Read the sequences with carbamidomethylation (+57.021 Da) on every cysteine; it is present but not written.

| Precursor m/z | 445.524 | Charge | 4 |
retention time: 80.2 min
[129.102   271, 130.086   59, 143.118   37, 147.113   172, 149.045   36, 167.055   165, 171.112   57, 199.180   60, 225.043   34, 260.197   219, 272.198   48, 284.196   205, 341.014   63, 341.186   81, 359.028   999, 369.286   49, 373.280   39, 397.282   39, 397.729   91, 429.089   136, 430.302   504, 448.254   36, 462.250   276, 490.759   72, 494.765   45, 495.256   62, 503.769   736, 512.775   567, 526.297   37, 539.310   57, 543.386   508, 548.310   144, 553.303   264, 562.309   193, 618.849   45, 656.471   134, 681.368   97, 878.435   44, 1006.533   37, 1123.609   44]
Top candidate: KSALSGHLETVILGLLK, 0.99
Formula: C81H143N21O23 | Bond coverage: 10 of 16 | From protein: Annexin A2 (Anxa2, P07356) | Neutral mass: 1778.067 Da | Cleavage: one end was not made by the enzyme | Order not shown by the fragments: K1-H7
Fragment annotation:
[129.102   271 <y_1-H2O>, 130.086   59 <y_1-NH3>, 143.118   37 <internal-LG-CO>, 147.113   172 <y_1>, 149.045   36 <?>, 167.055   165 <?>, 171.112   57 <internal-LG>, 199.180   60 <?>, 225.043   34 <?>, 260.197   219 <y_2>, 272.198   48 <y_5 2+>, 284.196   205 <internal-ILG>, 341.014   63 <?>, 341.186   81 <b_7 2+>, 359.028   999 <?>, 369.286   49 <?>, 373.280   39 <y_3>, 397.282   39 <internal-ILGL>, 397.729   91 <b_8 2+>, 429.089   136 <?>, 430.302   504 <y_4>, 448.254   36 <?>, 462.250   276 <b_9 2+>, 490.759   72 <?>, 494.765   45 <?>, 495.256   62 <?>, 503.769   736 <b_10-H2O 2+>, 512.775   567 <b_10 2+>, 526.297   37 <b_6-H2O>, 539.310   57 <?>, 543.386   508 <y_5>, 548.310   144 <?>, 553.303   264 <b_11-H2O 2+>, 562.309   193 <b_11 2+>, 618.849   45 <b_12 2+>, 656.471   134 <y_6>, 681.368   97 <b_7>, 878.435   44 <?>, 1006.533   37 <b_10-H2O>, 1123.609   44 <b_11>]

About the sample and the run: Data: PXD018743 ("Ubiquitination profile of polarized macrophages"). The biological material was derived from Mus musculus. Conditions of this sample: material: macrophages; treatment: lipopolysaccharide; extract: K-ε-GG ubiquitin remnant peptide enrichment. The digestion used trypsin. Instrument and fragmentation method: Q Exactive, HCD.